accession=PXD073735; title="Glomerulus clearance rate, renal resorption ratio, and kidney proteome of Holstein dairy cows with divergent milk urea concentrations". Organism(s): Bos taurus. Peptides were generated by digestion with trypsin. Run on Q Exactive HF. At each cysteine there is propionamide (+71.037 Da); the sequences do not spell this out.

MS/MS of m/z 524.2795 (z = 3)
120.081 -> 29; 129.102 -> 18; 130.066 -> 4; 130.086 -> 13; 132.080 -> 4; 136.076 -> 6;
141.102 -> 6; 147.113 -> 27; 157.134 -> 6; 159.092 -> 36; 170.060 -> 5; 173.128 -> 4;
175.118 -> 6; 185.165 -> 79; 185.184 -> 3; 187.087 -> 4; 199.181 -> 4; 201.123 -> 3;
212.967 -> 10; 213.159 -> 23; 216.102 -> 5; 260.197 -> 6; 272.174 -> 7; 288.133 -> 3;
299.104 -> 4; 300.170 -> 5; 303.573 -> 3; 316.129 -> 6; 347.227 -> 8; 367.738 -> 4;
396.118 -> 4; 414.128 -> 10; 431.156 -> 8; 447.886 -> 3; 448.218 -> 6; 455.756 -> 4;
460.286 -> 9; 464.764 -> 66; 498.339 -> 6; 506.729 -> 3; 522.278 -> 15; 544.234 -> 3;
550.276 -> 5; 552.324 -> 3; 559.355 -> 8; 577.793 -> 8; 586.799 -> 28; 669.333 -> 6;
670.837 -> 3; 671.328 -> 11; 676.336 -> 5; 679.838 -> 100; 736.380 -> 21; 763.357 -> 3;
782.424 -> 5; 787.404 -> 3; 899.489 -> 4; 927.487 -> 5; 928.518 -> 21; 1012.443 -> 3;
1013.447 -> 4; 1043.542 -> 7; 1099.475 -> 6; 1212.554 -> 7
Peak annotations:
y1	147.113
y2	260.197
y3	347.227
y8	928.518
y8^2	464.764
y9	1043.542
y9^2	522.278
y10^2	586.799
y11^2	679.838
y12^2	736.380
b2	213.159
y1-H2O	129.102
y1-NH3	130.086
y8-H2O^2	455.756
y10-H2O^2	577.793
y11-H2O^2	670.837
y11-NH3^2	671.328
a2	185.165
internal SI-CO	173.128
internal SI	201.123
internal LW-CO	272.174
internal WE-CO	288.133
internal LW	300.170
internal WE	316.129
internal WED	431.156
internal PARQES	669.333
immonium W	159.092
Peptide candidates:
  VLWEDPARQESIK	99%
Elemental formula: C70H111N19O22 | Calculated monoisotopic mass: 1569.8151 Da | Precursor mass error: +1.0 ppm | Matched intensity: 72% | Bonds covered: 8 of 12 | Source protein: Dehydrogenase/reductase SDR family member 4 (DHRS4, Q8SPU8) | Location: 223-235 | Measured neutral mass: 1569.817 Da